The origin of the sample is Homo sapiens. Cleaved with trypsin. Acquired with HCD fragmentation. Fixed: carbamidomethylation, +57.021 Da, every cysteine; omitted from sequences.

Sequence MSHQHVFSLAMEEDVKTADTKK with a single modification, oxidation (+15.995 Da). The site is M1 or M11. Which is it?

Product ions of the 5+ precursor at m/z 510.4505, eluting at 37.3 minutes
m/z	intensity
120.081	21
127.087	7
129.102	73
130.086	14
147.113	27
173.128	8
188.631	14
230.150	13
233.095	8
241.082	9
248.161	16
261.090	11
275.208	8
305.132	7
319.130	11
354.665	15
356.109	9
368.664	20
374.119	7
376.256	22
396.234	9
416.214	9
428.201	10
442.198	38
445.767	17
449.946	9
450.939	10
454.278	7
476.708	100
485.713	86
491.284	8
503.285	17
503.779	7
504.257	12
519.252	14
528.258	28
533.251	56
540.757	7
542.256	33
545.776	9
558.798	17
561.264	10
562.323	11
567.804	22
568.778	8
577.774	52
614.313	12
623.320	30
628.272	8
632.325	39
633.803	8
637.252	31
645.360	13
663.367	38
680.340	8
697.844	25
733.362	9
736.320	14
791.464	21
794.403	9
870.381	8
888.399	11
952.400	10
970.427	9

Agreement with b7^2 at 442.198, b8^2 at 485.713 and b10^2 at 577.774 is found for M1 but not for M11. The modification is on M1: M(ox)SHQHVFSLAMEEDVKTADTKK.

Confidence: 0.99
Marked peaks: imm(F) 120.081, y1-18 129.102, y1-17 130.086, y1 147.113, y3^2 188.631, internal KT 230.150, internal ME-28 233.095, internal ME 261.090, y2 275.208, b5^2 319.130, internal EED-18 356.109, b6^2 368.664, internal EED 374.119, y3 376.256, y7^2 396.234, internal KTAD 416.214, b7^2 442.198, y8^2 445.767, b8-18^2 476.708, b8^2 485.713, y4 491.284, y9^2 503.285, b9-18^2 533.251, b9^2 542.256, y10-18^2 558.798, y5 562.323, y10^2 567.804, b10^2 577.774, y11-18^2 623.320, y11^2 632.325, b5 637.252, y6-18 645.360, y6 663.367, y12^2 697.844, y13^2 733.362, b6 736.320, y7 791.464, b15-18^2 870.381, b8 970.427